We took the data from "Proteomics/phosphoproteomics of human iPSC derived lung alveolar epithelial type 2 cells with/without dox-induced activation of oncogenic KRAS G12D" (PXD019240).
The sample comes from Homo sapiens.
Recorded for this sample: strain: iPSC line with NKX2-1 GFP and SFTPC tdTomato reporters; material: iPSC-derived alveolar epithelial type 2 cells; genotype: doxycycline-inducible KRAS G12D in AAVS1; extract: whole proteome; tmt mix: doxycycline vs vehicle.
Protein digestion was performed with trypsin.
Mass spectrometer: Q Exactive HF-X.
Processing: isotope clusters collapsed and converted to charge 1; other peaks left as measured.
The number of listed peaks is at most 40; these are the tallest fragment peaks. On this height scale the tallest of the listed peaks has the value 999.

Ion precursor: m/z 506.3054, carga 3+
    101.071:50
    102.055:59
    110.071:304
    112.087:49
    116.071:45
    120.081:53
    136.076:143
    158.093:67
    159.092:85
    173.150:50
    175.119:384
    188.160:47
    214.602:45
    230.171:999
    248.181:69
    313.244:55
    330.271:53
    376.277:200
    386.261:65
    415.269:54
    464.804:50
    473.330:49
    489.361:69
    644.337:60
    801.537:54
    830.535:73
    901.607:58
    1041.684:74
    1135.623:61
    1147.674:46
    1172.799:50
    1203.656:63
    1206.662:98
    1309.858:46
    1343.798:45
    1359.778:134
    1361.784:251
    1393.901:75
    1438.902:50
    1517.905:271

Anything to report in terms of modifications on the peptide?
Yes. What should be reported: a TMT 6/10/11-plex tag on the N-terminus and a TMT 6/10/11-plex tag on K2.

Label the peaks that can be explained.
175.12 [y1+ +R] | 415.27 [b3++ +[TMT6plex]-NK[TMT6plex]Q] | 464.80 [b4++ +V] | 1041.68 [b5+ +L] | 158.09 [y1-NH3+] | 801.54 [a3+] | 101.07 [imm Q] | 112.09 [imm R-NH3] | 159.09 [imm W] | 230.17 [intact tag]

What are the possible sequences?
[TMT6plex]-NK[TMT6plex]QVLWDR 0.98

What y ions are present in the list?
y1.

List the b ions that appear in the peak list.
b3, b4 and b5.

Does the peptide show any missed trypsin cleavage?
Yes, 1; the enzyme did not cut after K2.

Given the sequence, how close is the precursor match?
That is an error of +1.1 ppm, since the calculated m/z is 506.3049.